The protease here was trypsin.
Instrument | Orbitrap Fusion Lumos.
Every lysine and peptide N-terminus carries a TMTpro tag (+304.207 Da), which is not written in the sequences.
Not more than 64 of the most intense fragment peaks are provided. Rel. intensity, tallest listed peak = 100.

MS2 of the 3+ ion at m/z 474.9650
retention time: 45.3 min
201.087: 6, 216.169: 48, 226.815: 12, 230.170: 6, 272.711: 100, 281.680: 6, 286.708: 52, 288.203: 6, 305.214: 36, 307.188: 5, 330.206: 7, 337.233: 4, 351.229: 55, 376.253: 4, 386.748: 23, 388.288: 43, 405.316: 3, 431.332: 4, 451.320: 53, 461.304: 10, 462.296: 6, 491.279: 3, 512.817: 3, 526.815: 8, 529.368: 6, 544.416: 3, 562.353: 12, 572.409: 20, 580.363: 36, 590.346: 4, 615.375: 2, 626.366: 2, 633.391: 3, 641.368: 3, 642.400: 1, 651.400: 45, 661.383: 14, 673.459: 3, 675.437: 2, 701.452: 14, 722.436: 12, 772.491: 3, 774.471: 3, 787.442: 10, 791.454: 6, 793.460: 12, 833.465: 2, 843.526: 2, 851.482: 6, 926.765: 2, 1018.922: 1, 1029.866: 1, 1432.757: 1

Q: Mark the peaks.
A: 281.680 y(2)-H2O++; 305.214 tag ion; 451.320 y(1); 562.353 b(3); 580.363 y(2); 633.391 y(3)-H2O; 651.400 y(3); 675.437 b(4); 772.491 b(5); 843.526 b(6)

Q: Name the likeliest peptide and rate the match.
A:
1. SLGLPAEK, 99%

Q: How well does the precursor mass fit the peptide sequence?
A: Computed m/z 474.9652, giving -0.5 ppm error.

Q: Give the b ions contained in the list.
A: b3, b4, b5 and b6.